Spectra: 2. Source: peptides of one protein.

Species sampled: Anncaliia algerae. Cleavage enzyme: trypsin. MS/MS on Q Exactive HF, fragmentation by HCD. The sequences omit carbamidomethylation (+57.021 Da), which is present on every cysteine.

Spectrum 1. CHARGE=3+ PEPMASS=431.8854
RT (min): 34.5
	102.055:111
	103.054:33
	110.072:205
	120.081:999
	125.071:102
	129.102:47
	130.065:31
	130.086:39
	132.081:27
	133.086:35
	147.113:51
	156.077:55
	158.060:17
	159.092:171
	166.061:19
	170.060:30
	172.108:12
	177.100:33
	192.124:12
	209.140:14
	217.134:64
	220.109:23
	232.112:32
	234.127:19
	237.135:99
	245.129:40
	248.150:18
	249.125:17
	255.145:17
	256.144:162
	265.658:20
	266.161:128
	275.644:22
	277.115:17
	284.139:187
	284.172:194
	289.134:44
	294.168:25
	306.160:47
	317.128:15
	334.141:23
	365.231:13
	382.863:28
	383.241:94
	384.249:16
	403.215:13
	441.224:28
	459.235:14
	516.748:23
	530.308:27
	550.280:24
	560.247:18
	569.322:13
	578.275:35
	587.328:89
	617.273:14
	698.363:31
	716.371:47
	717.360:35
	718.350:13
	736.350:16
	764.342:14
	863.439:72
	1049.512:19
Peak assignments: y1 +K (147.113), y2 +H (284.172), y3 +V (383.241), y3²⁺ (192.124), y4 +F (530.308), y4²⁺ (265.658), y5 +G (587.328), y5²⁺ (294.168), y6 +E (716.371), y7 +F (863.439), y8 +W (1049.512), y9³⁺ +P (382.863), b2 +FP (245.129), b4 +WF (578.275), b6 +EG (764.342), y1-H2O (129.102), y1-NH3 (130.086), y2-H2O (266.161), y3-H2O (365.231), y6-H2O (698.363), y8-NH3²⁺ (516.748), a2 (217.134), a3 (403.215), a4 (550.280), a6 (736.350), internal VH-CO (209.140), internal VH (237.135), internal PW-CO (256.144), internal PW (284.139), internal FEG (334.141), internal GFVH (441.224), internal PWFE (560.247), internal PWFEG (617.273), immonium E (102.055), immonium H (110.072), immonium F (120.081), immonium W (159.092)
Rank 1: FPWFEGFVHK
Probability: 0.99
Runners-up: none found

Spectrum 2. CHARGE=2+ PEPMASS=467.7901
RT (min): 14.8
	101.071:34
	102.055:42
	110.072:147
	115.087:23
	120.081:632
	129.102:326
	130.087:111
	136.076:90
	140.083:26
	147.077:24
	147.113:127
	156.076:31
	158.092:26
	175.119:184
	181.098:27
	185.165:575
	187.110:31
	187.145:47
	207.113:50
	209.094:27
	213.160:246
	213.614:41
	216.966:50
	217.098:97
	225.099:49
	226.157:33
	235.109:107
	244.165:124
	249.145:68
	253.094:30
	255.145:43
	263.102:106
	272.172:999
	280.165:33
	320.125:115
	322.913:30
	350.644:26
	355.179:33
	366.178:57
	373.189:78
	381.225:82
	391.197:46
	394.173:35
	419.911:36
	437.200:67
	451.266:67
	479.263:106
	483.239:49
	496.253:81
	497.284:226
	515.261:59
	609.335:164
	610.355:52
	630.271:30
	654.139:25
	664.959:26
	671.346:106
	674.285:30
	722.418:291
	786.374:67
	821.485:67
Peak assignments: y1 +K (147.113), y2 +P (244.165), y3 +H (381.225), y4 +D (496.253), y5 +I (609.335), y6 +I (722.418), y7 +V (821.485), b2 +IV (213.160), y1-H2O (129.102), y1-NH3 (130.087), y2-H2O (226.157), a2 (185.165), internal IDH (366.178), internal IIDH (479.263), immonium H (110.072)
Rank 1: IVIIDHPK
Probability: 0.99
Runners-up: none found

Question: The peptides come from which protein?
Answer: Tr-type G domain-containing protein (H312_02492, A0A059EYL3).

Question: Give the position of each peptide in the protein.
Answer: FPWFEGFVHK (209-218), IVIIDHPK (362-369).

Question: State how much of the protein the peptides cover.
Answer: Coverage by residue: 18 of 482 (4%).